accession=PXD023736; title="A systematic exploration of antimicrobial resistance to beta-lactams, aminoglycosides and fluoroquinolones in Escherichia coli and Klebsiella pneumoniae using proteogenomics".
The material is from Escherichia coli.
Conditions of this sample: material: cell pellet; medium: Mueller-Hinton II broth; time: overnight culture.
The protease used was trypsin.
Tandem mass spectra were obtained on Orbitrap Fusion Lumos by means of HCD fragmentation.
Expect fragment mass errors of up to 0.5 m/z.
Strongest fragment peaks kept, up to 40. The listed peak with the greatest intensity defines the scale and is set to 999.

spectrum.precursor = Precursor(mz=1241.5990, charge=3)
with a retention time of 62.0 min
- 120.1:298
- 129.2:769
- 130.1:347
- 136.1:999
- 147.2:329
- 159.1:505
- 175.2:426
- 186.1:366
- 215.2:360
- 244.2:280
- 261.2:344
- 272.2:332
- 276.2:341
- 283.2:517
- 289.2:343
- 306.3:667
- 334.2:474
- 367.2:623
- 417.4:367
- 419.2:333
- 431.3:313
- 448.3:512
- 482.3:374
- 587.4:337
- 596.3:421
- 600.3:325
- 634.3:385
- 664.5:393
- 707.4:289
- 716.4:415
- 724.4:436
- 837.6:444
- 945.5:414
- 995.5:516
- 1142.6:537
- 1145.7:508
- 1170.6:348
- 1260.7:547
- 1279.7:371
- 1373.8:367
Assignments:
* 136.1 = Imm-Y
* 129.2 = y1-H2O
* 306.3 = a2
* 367.2 = y3
* 1142.6 = y10
* 995.5 = y9
* 448.3 = b3
* 159.1 = Imm-W
* 334.2 = b2
* 837.6 = y7
* 724.4 = y6
* 596.3 = y5
* 634.3 = b5
* 482.3 = y4
* 1279.7 = y11
* 1170.6 = b10
* 419.2 = y7++
* 147.2 = y1
* 120.1 = Imm-F
* 707.4 = y6-NH3
Sequence: WFNADKGFGFITPDDGSKDVFVHFSAIQNDGYK
Conf.: 90%
Molecular formula: C173H240N42O51
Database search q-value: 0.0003
Protein: Cold shock protein CspA (cspA, P0A9Y1)
Location: 11-43
Taxon: Escherichia coli
Observed mass: 3721.775 Da